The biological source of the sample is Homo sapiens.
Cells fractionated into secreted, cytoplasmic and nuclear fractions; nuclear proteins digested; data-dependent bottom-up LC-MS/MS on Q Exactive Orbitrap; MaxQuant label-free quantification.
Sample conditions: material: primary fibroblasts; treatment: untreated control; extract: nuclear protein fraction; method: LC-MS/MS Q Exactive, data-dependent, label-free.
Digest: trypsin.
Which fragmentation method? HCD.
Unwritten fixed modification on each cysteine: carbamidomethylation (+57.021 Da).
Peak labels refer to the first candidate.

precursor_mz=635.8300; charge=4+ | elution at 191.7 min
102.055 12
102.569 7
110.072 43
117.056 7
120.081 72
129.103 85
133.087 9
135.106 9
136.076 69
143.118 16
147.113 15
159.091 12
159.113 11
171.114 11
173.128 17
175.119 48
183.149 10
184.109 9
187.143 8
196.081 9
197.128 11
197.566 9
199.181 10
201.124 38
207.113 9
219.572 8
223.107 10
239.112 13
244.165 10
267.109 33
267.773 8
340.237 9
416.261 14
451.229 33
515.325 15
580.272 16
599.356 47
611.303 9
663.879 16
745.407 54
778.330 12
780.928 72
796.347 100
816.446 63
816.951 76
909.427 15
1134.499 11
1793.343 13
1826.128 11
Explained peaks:
175.119: y1 +R
416.261: y4 +AVA
515.325: y5 +V
599.356: y11++
663.879: y12++ +E
745.407: y13++ +Y
780.928: y14++ +A
816.446: y15++ +A
267.109: b2 +HE
451.229: b4 +AI
580.272: b5 +E
796.347: b7 +TD
909.427: b8 +I
778.330: b7-H2O
239.112: a2
143.118: AV-CO internal
171.114: AV internal
102.055: imm(E)
110.072: imm(H)
136.076: imm(Y)
816.951: y15++ 13C
Candidates, best first:
  HEAIETDIAAYEERVQAVVAVAR [strong]
PTMs: none
Elemental formula: C110H178N32O37
Error: -4.8 ppm
Share of listed intensity explained: 64%
Bond coverage: 12 of 22
Source protein: Spectrin beta chain, non-erythrocytic 1 (SPTBN1, Q01082)
Residues: 464-486
Organism: Homo sapiens
Order taken from the database: H1-E2, A3-I4, T6-D7, E13-V18, A20-A22